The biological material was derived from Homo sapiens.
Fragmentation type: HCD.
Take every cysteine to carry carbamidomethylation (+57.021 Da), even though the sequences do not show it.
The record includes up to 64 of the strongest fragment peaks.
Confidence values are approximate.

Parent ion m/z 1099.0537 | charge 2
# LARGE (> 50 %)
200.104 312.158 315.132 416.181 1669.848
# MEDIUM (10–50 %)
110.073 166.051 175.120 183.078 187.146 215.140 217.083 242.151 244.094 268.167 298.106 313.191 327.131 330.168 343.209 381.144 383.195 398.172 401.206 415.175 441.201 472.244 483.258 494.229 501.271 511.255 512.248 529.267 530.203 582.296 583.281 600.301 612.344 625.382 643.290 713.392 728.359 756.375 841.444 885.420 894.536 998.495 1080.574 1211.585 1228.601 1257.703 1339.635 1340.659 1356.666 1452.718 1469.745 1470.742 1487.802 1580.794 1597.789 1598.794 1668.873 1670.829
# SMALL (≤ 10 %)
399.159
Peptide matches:
1. AQDTLAQLQETLELIDHMQ 0.99
Mods: none | Elemental formula: C93H153N25O34S | Precursor error: +8.9 ppm | Intensity explained: 74% | Organism: Homo sapiens | Neutral mass: 2196.093 Da | Stretches of unproven order: A1-Q2, E10-T11, H17-Q19
Peak annotations: 200.104 -> b2 | 416.181 -> b4 | 315.132 -> b3 | 312.158 -> int(DTL-H2O) | 1470.742 -> y12 isotope | 183.078 -> b2-NH3 | 1356.666 -> y11 | 530.203 -> y4 | 1469.745 -> y12 | 401.206 -> int(DTLA) | 511.255 -> b5-H2O | 529.267 -> b5 | 313.191 -> int(LAQ) | 756.375 -> y6 | 217.083 -> int(DT) | 1228.601 -> y10 | 398.172 -> b4-H2O | 728.359 -> b7 | 330.168 -> int(DTL) | 600.301 -> b6 | 1598.794 -> y13 isotope | 1339.635 -> y11-NH3 | 415.175 -> y3 | 643.290 -> y5 | 1597.789 -> y13 | 1580.794 -> y13-NH3 | 885.420 -> y7 | 582.296 -> b6-H2O | 841.444 -> b8 | 215.140 -> int(TL) | 242.151 -> int(QL) | 501.271 -> a5 | 187.146 -> int(TL-CO) | 298.106 -> b3-NH3 | 998.495 -> y8 | 472.244 -> int(LQET) | 110.073 -> imm H | 244.094 -> int(QD) | 583.281 -> b6-NH3 | 1211.585 -> y10-NH3 | 1452.718 -> y12-NH3 | 399.159 -> b4-NH3